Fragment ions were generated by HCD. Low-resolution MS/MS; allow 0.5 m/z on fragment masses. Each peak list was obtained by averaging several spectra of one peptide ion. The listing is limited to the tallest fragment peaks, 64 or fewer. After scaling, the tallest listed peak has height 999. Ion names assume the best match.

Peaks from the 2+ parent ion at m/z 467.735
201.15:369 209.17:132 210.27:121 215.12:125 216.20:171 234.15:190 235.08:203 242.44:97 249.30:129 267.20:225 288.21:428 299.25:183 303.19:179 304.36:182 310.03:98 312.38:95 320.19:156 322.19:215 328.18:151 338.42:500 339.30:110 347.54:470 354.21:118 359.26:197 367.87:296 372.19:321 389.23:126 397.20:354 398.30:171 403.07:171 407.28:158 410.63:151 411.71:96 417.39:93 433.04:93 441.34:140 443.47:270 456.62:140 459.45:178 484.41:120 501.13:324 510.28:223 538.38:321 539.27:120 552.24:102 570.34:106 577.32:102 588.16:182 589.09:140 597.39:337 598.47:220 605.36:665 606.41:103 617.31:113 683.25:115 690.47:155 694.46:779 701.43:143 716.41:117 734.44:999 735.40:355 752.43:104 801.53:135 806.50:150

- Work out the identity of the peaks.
  y2 +SK at 234.15, y3 +Y at 397.20, y5 +HA at 605.36, y5++ at 303.19, y6 +E at 734.44, y6++ at 367.87, b2 +SL at 201.15, b5 +EHA at 538.38, b6 +Y at 701.43, y2-H2O at 216.20, y6-H2O at 716.41, b5 M+1 at 539.27, y5 M+1 at 606.41, y6 M+1 at 735.40

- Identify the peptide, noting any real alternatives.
  1) SLEHAYSK (prob. 0.98)

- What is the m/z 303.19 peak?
  m/z 303.19 is labelled y5++, which refers to the last 5 residues (HAYSK), charge 2+.

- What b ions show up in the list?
  b2, b5 and b6.

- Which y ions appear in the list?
  y2, y3, y5 and y6.

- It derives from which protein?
  Dihydroxy-acid dehydratase (ilvD, P05791), residues 411 to 418.